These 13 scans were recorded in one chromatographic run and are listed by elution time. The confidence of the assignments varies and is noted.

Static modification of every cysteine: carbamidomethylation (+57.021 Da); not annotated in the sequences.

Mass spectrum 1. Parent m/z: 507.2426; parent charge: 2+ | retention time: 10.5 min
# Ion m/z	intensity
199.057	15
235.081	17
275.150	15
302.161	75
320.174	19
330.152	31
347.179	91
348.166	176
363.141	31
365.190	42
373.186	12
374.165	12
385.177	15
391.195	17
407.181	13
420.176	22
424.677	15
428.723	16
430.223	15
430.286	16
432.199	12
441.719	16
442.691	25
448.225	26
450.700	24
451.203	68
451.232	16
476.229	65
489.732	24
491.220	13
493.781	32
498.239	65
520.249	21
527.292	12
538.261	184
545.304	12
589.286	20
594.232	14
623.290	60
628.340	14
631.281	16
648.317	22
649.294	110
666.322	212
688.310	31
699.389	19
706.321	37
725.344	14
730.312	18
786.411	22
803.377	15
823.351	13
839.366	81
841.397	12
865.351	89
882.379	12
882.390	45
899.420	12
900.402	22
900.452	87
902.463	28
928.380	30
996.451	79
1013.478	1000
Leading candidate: LN(-17.03)HQFTDR
Conf.: 0.75
Peaks accounted for: 391.20 -> y3 +TDR; 538.26 -> y4 +F; 666.32 -> y5 +Q; 803.38 -> y6 +H; 900.40 -> y7 +N(-17.03); 450.70 -> y7++; 348.17 -> b3 +LN(-17.03)H; 476.23 -> b4 +Q; 623.29 -> b5 +F; 839.37 -> b7 +TD; 373.19 -> y3-H2O; 374.17 -> y3-NH3; 520.25 -> y4-H2O; 648.32 -> y5-H2O; 649.29 -> y5-NH3; 882.39 -> y7-H2O; 330.15 -> b3-H2O; 706.32 -> b6-H2O; 320.17 -> a3; 498.24 -> p-H2O++; 1013.48 -> p; 363.14 -> int. N(-17.03)HQ

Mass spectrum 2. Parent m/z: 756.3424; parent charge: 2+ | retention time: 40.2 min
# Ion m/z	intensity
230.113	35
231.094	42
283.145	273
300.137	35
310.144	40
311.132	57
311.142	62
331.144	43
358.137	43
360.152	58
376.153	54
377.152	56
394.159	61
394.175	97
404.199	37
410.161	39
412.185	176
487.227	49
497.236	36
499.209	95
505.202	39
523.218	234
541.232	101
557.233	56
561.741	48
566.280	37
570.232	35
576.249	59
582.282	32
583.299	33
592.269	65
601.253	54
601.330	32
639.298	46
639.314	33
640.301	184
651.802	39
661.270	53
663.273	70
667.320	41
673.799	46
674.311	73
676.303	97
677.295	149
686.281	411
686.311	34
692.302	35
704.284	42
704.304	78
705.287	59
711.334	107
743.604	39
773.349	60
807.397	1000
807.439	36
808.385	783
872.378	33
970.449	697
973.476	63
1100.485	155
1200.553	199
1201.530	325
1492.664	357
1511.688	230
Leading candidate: YFTEYPAGSGQYK as its M+1 isotope
Conf.: 0.80
Next best: YFTEYPAGSGQ(+0.98)YK (0.05)
Either deamidation, or the instrument picked a heavier isotope.
From protein: RagB/SusD domain protein (Fjoh_0404, A5FMX2)
Residues: 300-312
Species: Flavobacterium johnsoniae
Peaks accounted for, assuming the first: 582.28 -> y5; 639.31 -> y6 +G; 807.40 -> y8 +PA; 404.20 -> y8++; 970.45 -> y9 +Y; 1200.55 -> y11 +TE; 674.31 -> y12++ +F; 311.14 -> b2 +YF; 412.19 -> b3 +T; 541.23 -> b4 +E; 704.28 -> b5 +Y; 872.38 -> b7 +PA; 1201.53 -> b11; 592.27 -> y11-NH3++; 394.18 -> b3-H2O; 523.22 -> b4-H2O; 686.28 -> b5-H2O; 283.15 -> a2; 394.16 -> int. TEY; 705.29 -> b5 isotope

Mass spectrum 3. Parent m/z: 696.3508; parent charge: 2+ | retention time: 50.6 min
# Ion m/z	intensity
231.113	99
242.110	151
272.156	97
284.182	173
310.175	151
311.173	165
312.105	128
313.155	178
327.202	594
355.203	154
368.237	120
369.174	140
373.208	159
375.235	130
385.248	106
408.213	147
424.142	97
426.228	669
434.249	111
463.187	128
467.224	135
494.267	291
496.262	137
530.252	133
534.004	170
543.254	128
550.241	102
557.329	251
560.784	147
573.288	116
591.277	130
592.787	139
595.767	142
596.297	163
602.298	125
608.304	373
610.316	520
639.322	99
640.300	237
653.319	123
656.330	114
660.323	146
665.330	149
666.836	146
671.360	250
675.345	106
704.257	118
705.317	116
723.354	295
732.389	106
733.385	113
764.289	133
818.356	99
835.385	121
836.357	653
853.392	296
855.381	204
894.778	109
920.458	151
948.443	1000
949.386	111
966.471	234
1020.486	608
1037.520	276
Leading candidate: TAS(-18.01)LAIMNNPSYK
Conf.: 0.55
Next best: T(-18.01)ASLAIMNNPSYK (0.30)
Localization is not certain.
Peaks accounted for, assuming the first: 310.18 -> y2 +YK; 494.27 -> y4 +PS; 608.30 -> y5 +N; 853.39 -> y7 +MN; 966.47 -> y8 +I; 1037.52 -> y9 +A; 610.32 -> y11++ +S(-18.01)L; 242.11 -> b3 +TAS(-18.01); 355.20 -> b4 +L; 426.23 -> b5 +A; 591.28 -> y5-NH3; 705.32 -> y6-NH3; 835.39 -> y7-H2O; 836.36 -> y7-NH3; 948.44 -> y8-H2O; 1020.49 -> y9-NH3; 327.20 -> a4

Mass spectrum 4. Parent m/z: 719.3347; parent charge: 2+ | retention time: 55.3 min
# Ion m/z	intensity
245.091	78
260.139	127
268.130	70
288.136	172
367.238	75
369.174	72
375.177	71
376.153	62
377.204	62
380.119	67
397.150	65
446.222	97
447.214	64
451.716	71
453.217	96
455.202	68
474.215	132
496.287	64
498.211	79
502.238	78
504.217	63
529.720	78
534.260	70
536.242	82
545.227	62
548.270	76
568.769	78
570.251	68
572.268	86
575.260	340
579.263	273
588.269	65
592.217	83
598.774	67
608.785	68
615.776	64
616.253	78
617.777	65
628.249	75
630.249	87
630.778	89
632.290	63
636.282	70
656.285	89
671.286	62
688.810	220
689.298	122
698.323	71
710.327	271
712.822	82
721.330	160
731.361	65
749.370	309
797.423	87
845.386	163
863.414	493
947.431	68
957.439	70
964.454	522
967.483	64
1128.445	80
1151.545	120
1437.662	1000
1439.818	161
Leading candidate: AS(-18.01)FWTNGIDSETK
Conf.: 0.85
Elemental formula: C64H92N16O22
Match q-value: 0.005
Peaks accounted for: 377.20 -> y3 +ETK; 579.26 -> y5 +DS; 749.37 -> y7 +GI; 863.41 -> y8 +N; 964.45 -> y9 +T; 288.14 -> b3 +AS(-18.01)F; 474.22 -> b4 +W; 575.26 -> b5 +T; 689.30 -> b6 +N; 446.22 -> y4-H2O; 447.21 -> y4-NH3; 731.36 -> y7-H2O; 947.43 -> y9-NH3; 671.29 -> b6-H2O; 260.14 -> a3; 710.33 -> p-H2O++; 1437.66 -> p

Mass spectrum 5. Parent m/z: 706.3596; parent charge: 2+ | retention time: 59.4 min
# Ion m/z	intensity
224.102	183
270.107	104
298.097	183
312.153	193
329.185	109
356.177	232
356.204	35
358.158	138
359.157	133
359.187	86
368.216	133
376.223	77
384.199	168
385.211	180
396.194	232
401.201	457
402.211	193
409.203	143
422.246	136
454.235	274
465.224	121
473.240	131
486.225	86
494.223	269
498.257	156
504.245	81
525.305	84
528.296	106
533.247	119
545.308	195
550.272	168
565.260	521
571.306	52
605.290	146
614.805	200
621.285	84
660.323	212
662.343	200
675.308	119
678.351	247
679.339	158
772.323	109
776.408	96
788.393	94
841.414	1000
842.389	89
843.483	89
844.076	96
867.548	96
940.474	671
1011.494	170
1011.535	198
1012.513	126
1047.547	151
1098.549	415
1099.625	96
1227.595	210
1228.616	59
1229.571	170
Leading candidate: ALESAVYLADS(-18.01)YK
Conf.: 0.50
Next best: ALESAVYLAD(-18.01)SYK (0.35)
Localization is not certain.
From protein: TonB-dependent receptor, plug (Fjoh_1438, A5FJZ8)
Residues: 572-584
Species: Flavobacterium johnsoniae
Peaks accounted for, assuming the first: 494.22 -> y4; 565.26 -> y5 +A; 678.35 -> y6 +L; 841.41 -> y7 +Y; 940.47 -> y8 +V; 1011.54 -> y9 +A; 1098.55 -> y10 +S; 1227.60 -> y11 +E; 401.20 -> b4; 571.31 -> b6 +AV; 660.32 -> y6-H2O; 605.29 -> y11-H2O++; 454.24 -> b5-H2O; 376.22 -> int. VYL

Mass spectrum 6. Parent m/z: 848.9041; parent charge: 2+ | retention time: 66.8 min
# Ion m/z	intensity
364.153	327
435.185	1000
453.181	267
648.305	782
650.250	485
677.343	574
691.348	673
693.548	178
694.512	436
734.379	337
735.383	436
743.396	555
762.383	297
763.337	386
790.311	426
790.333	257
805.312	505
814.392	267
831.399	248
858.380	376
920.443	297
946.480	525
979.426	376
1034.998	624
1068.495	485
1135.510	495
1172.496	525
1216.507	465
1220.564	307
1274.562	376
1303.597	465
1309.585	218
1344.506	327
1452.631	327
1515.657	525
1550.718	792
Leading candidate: IQEM(+15.99)TEKWEQMPK as its M+3 isotope
Conf.: 0.25
Next best: IQEMTEKWEQM(+15.99)PK as its M+3 isotope (0.20)
Localization is not certain.
Peaks accounted for, assuming the first: 946.48 -> y7; 1452.63 -> y11

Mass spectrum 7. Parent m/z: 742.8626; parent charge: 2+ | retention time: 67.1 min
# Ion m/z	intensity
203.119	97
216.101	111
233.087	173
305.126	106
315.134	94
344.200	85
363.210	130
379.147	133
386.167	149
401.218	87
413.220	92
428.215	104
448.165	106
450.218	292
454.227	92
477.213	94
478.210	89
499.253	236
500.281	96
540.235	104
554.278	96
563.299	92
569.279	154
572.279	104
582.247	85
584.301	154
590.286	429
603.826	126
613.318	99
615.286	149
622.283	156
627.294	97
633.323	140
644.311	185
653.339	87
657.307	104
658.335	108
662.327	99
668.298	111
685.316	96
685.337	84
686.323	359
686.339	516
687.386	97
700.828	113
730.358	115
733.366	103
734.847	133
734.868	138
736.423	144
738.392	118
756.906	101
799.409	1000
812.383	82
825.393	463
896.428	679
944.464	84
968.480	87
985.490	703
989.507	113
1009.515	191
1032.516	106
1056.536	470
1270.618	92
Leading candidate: IGEQAWIAYYNR as its M+1 isotope
Conf.: 0.80
Next best: IGEQ(+0.98)AWIAYYNR (0.10)
Either deamidation, or the instrument picked a heavier isotope.
From protein: Starch-binding associating with outer membrane (SAMN05444388_103394, A0A1M5LA70)
Residues: 409-420
Species: Flavobacterium johnsoniae
Peaks accounted for, assuming the first: 615.29 -> y4; 686.32 -> y5 +A; 799.41 -> y6 +I; 985.49 -> y7 +W; 1056.54 -> y8 +A; 657.31 -> y10++ +EQ; 428.22 -> b4; 499.25 -> b5 +A; 685.34 -> b6 +W; 1032.52 -> b9 +IAY; 968.48 -> y7-NH3; 668.30 -> b6-NH3; 733.37 -> p-H2O++; 386.17 -> int. GEQA; 686.34 -> b6 isotope

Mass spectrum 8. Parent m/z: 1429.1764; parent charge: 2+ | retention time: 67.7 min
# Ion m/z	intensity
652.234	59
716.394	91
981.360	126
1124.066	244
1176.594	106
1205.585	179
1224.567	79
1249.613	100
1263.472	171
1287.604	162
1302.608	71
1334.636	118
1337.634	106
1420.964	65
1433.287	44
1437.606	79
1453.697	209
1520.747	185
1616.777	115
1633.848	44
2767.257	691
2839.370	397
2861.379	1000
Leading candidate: FDNAYGTNDLILNTQ(+0.98)GNTTSNNEVLK
Conf.: 0.30
Next best: FDNAYGTNDLILN(+0.98)TQGNTTSNNEVLK (0.25)
Localization is not certain.
Peaks accounted for, assuming the first: 716.39 -> y6; 1176.59 -> y11; 1520.75 -> y14 +NTQ(+0.98); 1124.07 -> y21++; 1205.59 -> y22++ +Y; 1224.57 -> b11; 1337.63 -> b12 +L; 1287.60 -> y12-H2O; 1616.78 -> y15-NH3; 981.36 -> b9-NH3

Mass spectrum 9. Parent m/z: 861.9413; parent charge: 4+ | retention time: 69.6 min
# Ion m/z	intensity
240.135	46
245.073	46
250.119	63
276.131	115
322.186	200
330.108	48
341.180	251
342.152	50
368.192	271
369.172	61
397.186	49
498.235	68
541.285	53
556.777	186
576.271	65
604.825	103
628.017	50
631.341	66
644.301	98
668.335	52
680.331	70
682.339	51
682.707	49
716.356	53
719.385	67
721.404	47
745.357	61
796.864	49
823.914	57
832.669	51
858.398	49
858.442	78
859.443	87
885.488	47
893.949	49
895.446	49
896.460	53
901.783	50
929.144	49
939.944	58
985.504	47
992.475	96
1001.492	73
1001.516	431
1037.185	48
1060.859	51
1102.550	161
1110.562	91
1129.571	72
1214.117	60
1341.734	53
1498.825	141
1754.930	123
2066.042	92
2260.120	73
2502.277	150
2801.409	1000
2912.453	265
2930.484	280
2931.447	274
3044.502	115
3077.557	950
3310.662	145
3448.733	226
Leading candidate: T(-18.01)NGIFQTQADIDNYKNAAGVVIQPNAKPGDFR
Conf.: 0.25
Peaks accounted for: 322.19 -> y2 +FR; 719.39 -> y6; 1001.52 -> y9 +PNA; 1129.57 -> y10 +Q; 1341.73 -> y12 +VI; 628.02 -> y18+++; 2502.28 -> y23; 858.44 -> y24+++ +A; 2930.48 -> y27 +QTQ; 3077.56 -> y28 +F; 368.19 -> b4; 556.78 -> y10-NH3++; 2912.45 -> y27-H2O; 498.24 -> b5-NH3; 1214.12 -> b23-NH3++

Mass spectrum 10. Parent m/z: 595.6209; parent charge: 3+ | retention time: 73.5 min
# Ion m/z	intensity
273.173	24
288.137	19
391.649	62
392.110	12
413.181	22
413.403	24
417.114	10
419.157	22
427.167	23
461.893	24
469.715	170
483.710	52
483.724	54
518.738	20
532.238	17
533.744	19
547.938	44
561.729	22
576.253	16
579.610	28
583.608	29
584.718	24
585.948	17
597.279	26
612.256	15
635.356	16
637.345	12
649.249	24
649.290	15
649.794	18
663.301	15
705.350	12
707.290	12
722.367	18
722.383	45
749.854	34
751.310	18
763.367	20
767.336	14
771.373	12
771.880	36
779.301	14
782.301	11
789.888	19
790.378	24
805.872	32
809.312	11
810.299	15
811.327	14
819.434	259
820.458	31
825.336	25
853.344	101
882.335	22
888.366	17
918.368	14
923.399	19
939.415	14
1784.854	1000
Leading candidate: GSVGTDLNAIPSFAIER plus a calcium ion in place of two protons (+37.947 Da), site not determined
Conf.: 0.40
Peaks accounted for: 635.36 -> y5; 722.38 -> y6 +S; 819.43 -> y7 +P; 771.37 -> y14++; 782.30 -> b8; 853.34 -> b9 +A; 705.35 -> y6-NH3; 1784.85 -> p

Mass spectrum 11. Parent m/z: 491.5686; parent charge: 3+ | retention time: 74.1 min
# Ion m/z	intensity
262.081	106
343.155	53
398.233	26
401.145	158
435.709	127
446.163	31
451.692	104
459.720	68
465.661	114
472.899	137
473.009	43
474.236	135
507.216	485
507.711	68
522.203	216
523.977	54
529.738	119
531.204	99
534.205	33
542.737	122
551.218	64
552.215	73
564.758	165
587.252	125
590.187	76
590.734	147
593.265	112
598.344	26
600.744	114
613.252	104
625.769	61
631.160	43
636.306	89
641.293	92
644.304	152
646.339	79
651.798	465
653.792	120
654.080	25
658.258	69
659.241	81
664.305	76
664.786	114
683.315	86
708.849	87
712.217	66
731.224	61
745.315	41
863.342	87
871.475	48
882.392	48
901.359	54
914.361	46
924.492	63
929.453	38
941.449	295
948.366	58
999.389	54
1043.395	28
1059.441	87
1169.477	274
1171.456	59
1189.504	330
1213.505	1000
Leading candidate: GLLNDIYADAEIK with a calcium ion in place of two protons (+37.947 Da); the site is not settled
Conf.: 0.90
Peaks accounted for: 646.34 -> y6; 1189.50 -> y10; 651.80 -> y11++ +L; 551.22 -> b5; 664.31 -> b6 +I; 1213.51 -> b11; 636.31 -> a6

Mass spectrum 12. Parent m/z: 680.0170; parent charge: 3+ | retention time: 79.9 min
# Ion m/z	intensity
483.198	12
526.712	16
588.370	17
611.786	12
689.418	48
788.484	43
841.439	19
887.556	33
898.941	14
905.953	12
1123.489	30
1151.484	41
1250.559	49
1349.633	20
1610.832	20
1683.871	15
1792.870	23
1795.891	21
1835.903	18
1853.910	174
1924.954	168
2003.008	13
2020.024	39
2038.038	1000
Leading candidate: LAGDAQELESVVVTTALGVK and a calcium ion in place of two protons (+37.947 Da), position not fixed by the fragments
Conf.: 0.90
From protein: SusC-like TonB-dependent receptor (Fjoh_0403, A5FMY7)
Residues: 94-113
Species: Flavobacterium johnsoniae
Peaks accounted for: 588.37 -> y6; 689.42 -> y7 +T; 788.48 -> y8 +V; 887.56 -> y9 +V; 1610.83 -> y15; 841.44 -> y16++ +A; 898.94 -> y17++ +D; 1853.91 -> y18 +G; 1924.95 -> y19 +A; 1151.48 -> b11; 1250.56 -> b12 +V; 1349.63 -> b13 +V; 1792.87 -> b18; 1835.90 -> y18-H2O; 1123.49 -> a11; 2038.04 -> p

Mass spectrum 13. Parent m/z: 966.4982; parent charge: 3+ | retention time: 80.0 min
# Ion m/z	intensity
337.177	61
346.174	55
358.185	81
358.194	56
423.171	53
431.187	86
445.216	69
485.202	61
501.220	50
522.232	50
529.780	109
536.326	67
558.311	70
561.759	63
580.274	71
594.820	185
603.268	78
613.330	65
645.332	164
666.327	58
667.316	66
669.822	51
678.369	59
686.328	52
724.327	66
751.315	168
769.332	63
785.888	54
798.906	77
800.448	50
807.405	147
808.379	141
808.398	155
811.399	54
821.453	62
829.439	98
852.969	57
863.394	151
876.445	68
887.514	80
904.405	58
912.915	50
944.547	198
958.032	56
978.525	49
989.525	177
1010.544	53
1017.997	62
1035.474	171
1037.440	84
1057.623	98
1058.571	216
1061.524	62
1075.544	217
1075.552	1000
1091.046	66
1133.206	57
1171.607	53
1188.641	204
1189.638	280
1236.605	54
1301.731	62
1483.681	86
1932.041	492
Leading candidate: NTYFNQITASTQGGLIIPGIYSLSNS(-18.01)R
Conf.: 0.35
Peaks accounted for: 358.19 -> y3 +NS(-18.01)R; 445.22 -> y4 +S; 645.33 -> y6 +SL; 808.40 -> y7 +Y; 1075.55 -> y10 +PGI; 1188.64 -> y11 +I; 594.82 -> y11++; 1301.73 -> y12 +I; 1483.68 -> b14; 1171.61 -> y11-NH3; 751.32 -> b6-NH3; 863.39 -> b7-H2O; 1189.64 -> y11 isotope

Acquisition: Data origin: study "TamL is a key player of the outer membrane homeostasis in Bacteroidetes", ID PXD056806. The sample was obtained from Flavobacterium johnsoniae. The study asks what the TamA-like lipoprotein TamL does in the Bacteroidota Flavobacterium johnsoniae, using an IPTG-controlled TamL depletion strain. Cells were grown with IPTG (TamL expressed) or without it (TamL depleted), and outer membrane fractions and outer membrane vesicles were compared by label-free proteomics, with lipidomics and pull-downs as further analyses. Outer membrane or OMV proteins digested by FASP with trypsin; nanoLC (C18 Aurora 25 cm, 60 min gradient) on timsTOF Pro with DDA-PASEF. The sample: medium: CYE medium. Protease for the digest: trypsin. Acquired on timsTOF Pro.